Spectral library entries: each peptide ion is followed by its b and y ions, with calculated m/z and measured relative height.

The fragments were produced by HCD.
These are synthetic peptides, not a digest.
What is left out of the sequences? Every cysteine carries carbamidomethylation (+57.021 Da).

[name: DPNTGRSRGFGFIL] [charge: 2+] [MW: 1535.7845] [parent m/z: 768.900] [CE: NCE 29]
m/z (Th)	Abundance %	label
132.102	1	y1
213.087	1	b2
245.186	1	y2
327.130	1	b3
428.178	1	b4
442.720	1	b8(2+)
471.231	1	b9(2+)
555.314	1	y10(2+)
573.276	1	b11(2+)
605.838	1	y11(2+)
641.300	1	b6
646.810	1	b12(2+)
653.366	1	y6
662.860	1	y12(2+)
711.386	100	y13(2+)
809.467	1	y7
884.433	1	b8
896.499	1	y8

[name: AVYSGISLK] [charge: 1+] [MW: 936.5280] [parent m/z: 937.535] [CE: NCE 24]
m/z (Th)	Abundance %	label
347.229	100	y3
460.313	18	y4
478.230	22	b5
517.334	22	y5
591.314	55	b6
604.366	49	y6
678.346	61	b7
767.430	65	y7
791.430	43	b8

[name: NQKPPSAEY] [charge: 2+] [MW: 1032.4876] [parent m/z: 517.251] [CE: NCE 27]
m/z (Th)	Abundance %	label
182.081	91	y1
243.109	53	b2
311.124	11	y2
362.193	5	b7(2+)
371.204	5	b3
382.161	3	y3
426.714	20	b8(2+)
460.230	3	y8(2+)
468.257	2	b4
469.193	1	y4
565.309	5	b5
566.246	7	y5
652.341	7	b6
663.298	73	y6
723.378	33	b7
791.393	100	y7
852.421	50	b8
919.452	2	y8

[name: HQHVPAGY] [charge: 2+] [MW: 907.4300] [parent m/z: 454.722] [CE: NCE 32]
m/z (Th)	Abundance %	label
182.081	78	y1
239.103	27	y2
251.630	23	b4(2+)
266.125	40	b2
300.156	27	b5(2+)
310.140	10	y3
335.675	18	b6(2+)
364.185	3	b7(2+)
403.184	44	b3
407.193	46	y4
502.252	100	b4
506.261	2	y5
670.342	5	b6
727.363	7	b7

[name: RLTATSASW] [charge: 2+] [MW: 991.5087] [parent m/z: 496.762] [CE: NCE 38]
m/z (Th)	Abundance %	label
205.097	100	y1
270.192	3	b2
292.129	60	y2
363.166	1	y3
371.240	6	b3
394.717	1	b8(2+)
442.277	11	b4
543.325	14	b5
630.357	47	b6
701.394	50	b7
788.426	43	b8

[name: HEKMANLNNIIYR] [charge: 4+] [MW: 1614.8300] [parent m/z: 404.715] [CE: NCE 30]
m/z (Th)	Abundance %	label
175.119	54	y1
267.109	11	b2
338.182	67	y2
356.166	3	b6(2+)
412.708	9	b7(2+)
451.266	100	y3
469.729	11	b8(2+)
526.751	21	b9(2+)
583.293	3	b10(2+)
711.324	4	b6
824.408	3	b7

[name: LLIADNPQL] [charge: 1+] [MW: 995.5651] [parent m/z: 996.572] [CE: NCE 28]
m/z (Th)	Abundance %	label
227.175	12	b2
260.160	5	y2
340.259	8	b3
357.213	100	y3
411.297	4	b4
471.256	14	y4
526.324	10	b5
586.283	2	y5
640.366	17	b6
657.320	5	y6
737.419	5	b7
770.404	5	y7
865.478	5	b8

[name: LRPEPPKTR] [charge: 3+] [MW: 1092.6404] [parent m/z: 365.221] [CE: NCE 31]
m/z (Th)	Abundance %	label
175.119	13	y1
248.648	6	b4(2+)
251.161	11	y4(2+)
270.192	19	b2
276.167	16	y2
297.174	7	b5(2+)
299.687	59	y5(2+)
367.245	3	b3
404.262	30	y3
490.785	2	y8(2+)
496.288	100	b4
501.314	93	y4
593.341	7	b5
598.367	11	y5